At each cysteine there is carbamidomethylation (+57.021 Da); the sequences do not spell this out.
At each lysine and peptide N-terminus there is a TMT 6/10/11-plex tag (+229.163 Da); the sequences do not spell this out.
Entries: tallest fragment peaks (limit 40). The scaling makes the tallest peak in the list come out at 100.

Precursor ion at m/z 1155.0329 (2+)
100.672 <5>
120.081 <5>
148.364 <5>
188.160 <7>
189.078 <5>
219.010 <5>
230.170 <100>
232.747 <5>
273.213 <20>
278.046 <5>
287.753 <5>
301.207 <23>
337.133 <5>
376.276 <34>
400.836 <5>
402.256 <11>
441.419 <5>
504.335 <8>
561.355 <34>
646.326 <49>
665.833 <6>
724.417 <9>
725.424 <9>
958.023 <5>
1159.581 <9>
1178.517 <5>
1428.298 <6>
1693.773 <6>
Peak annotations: {"376.276": "y1 +K", "504.335": "y2 +Q", "561.355": "y3 +G", "724.417": "y4 +Y", "1159.581": "y7 +CQF", "301.207": "b1 +A", "402.256": "b2 +T", "646.326": "b4 +ED", "273.213": "a1", "120.081": "imm. F", "230.170": "whole tag"}
Best hit: ATEDCGTADCQFYGQK
Match probability: 99%
Not ruled out: none
PTMs: only the fixed ones
Molecular formula: C91[13C]8H151N23[15N]2O34S2
Theoretical neutral mass: 2308.0506 Da
Intensity explained: 76%
Bonds covered: 8 of 15
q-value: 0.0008
Source protein: Zinc finger protein castor homolog 1 (Casz1, Q9CWL2)
Location: 590-605
Residues the ladder does not order: E3-D4, C5-D9, C10-F12

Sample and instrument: Source species: Mus musculus. The sample: strain: C57BL/6 background; material: tibialis anterior muscle; health: mixed: healthy and Duchenne muscular dystrophy models; multiplexed genotypes: wild type, mdx, mdx52 (3 mice each); fraction: IEF fraction 14. Proteins were cut into peptides with trypsin. The measurements used Q Exactive as the mass spectrometer and HCD for fragmentation.